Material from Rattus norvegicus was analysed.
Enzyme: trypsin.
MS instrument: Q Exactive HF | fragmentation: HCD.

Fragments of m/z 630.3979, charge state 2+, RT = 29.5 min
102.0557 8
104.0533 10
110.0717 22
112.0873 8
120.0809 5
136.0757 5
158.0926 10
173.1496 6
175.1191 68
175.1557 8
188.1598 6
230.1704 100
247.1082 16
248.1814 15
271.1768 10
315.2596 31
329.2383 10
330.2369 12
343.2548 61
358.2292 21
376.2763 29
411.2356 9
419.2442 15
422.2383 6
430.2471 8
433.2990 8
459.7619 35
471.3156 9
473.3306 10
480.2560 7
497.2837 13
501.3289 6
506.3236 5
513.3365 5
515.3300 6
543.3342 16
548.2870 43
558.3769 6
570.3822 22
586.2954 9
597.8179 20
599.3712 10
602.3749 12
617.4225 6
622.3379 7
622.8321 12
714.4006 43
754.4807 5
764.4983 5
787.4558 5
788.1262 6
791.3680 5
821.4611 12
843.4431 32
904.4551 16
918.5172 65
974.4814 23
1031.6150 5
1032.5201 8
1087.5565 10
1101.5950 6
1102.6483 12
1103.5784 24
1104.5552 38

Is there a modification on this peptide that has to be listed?
Yes (a TMT 6/10/11-plex tag on the N-terminus and a TMT 6/10/11-plex tag on K7).

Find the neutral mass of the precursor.
1258.781 Da, found by subtracting 1.00728 from the m/z and multiplying the difference by 2.

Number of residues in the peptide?
Length: 7 residues.

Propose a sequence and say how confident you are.
(tmt)-LYHALGK(tmt)
Est. probability: 0.99
Other possibilities: none

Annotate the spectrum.
whole tag: 230.17
b1: 343.25
a1: 315.26
y1: 376.28
Imm-H: 110.07
y2: 433.30
y4: 617.42
Imm-Y: 136.08
b2: 506.32
y5: 754.48
Another precursor seems to contribute: (tmt)-QLQDEMLR, charge 2, m/z 631.34; its peaks: y1 175.12, y3 419.24, b2 471.32, y4 548.29, b3 599.37, b4 714.40, b5 843.44, y7 904.46, b6 974.48